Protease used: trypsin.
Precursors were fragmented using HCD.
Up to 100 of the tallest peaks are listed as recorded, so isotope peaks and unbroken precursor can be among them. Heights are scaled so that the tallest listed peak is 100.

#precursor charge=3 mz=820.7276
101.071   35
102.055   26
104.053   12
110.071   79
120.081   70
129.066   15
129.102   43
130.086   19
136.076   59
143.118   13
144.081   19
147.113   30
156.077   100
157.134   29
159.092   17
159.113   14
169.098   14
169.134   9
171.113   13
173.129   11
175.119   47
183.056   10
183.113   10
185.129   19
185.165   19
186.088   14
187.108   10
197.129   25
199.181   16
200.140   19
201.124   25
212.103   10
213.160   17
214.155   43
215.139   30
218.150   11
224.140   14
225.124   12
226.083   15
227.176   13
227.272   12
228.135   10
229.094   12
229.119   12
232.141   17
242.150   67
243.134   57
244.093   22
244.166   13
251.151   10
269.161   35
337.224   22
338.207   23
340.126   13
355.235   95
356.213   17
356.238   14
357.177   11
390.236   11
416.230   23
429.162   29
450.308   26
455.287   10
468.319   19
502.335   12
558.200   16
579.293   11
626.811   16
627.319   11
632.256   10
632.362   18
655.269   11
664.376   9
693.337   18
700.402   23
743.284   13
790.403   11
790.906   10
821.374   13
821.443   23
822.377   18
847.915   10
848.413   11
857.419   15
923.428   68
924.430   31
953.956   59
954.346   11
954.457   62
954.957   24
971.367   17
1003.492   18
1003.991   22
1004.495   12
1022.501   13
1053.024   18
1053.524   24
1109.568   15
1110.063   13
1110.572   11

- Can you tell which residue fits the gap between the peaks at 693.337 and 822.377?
  The separation is 129.040, consistent with glutamate (E) at residue mass 129.043.

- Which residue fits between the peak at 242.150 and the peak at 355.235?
  Here the gap is 113.085, a match for leucine or isoleucine (L/I) with its residue mass of 113.084.

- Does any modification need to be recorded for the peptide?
  No reportable modification.

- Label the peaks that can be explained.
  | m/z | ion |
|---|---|
| 156.077 | y1 +H |
| 269.161 | y2 +L |
| 416.230 | y3 +F |
| 579.293 | y4 +Y |
| 693.337 | y5 +N |
| 822.377 | y6 +E |
| 923.428 | y7 +T |
| 1022.501 | y8 +V |
| 242.150 | b2 +QL |
| 355.235 | b3 +L |
| 468.319 | b4 +L |
| 251.151 | y2-H2O |
| 224.140 | b2-H2O |
| 225.124 | b2-NH3 |
| 337.224 | b3-H2O |
| 338.207 | b3-NH3 |
| 450.308 | b4-H2O |
| 101.071 | a1 |
| 214.155 | a2 |
| 173.129 | internal VT-CO |
| 183.113 | internal VT-H2O |
| 186.088 | internal GQ |
| 199.181 | internal LL-CO |
| 201.124 | internal VT |
| 226.083 | internal EN-H2O |
| 227.176 | internal LL |
| 229.094 | internal NN |
| 244.093 | internal EN |
| 429.162 | internal PTDD |
| 102.055 | imm(E) |
| 110.071 | imm(H) |
| 120.081 | imm(F) |
| 136.076 | imm(Y) |
| 356.238 | b3 13C |
| 924.430 | y7 13C |

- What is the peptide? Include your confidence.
  QLLLPTDDEGQNNVTENYFLH
Confidence: 0.99

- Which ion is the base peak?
  m/z 156.077, ion y1, the last residue (H), charge 1+.

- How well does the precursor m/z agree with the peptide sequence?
  The calculated m/z equals 820.7274; accordingly, the error equals +0.2 ppm.

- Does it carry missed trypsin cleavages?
  No missed cleavages.